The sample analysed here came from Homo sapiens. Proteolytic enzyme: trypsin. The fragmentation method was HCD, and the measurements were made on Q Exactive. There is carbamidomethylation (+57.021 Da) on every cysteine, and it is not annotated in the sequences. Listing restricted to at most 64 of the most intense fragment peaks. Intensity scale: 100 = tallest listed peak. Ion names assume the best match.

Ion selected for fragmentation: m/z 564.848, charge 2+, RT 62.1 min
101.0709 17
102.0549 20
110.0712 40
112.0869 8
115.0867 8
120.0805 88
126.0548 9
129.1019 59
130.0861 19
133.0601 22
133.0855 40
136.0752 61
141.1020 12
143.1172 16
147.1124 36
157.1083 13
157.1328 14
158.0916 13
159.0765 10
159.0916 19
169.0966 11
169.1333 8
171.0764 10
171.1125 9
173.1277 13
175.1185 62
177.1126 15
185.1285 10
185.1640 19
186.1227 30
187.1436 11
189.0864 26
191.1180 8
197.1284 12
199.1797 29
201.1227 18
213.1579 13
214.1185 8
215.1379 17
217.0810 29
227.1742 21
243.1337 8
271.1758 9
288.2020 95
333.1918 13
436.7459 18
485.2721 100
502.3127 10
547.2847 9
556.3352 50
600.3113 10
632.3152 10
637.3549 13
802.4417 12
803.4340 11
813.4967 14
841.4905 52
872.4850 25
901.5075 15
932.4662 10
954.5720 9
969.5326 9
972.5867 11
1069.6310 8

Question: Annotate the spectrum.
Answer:
ion	m/z
immonium E	102.0549
immonium R-NH3	112.0869
immonium F	120.0805
y1-H2O	157.1083
y1-NH3	158.0916
y1	175.1185
y2-NH3	271.1758
y2	288.2020
b4	502.3127
precursor-NH3^2+	556.3352
a7	813.4967
b7	841.4905
b8	954.5720
y8	972.5867

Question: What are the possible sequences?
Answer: RVVFPLELR - 95%

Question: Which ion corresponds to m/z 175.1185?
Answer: The peak at m/z 175.1185 is the ion y1, which here means the last residue (R), charge 1+.

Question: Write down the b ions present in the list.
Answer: b4, b7 and b8.

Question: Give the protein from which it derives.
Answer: Ubiquitin carboxyl-terminal hydrolase 12 (USP12, O75317), residues 277 to 285 (shared; other genes: 1).

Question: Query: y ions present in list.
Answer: y1, y2 and y8.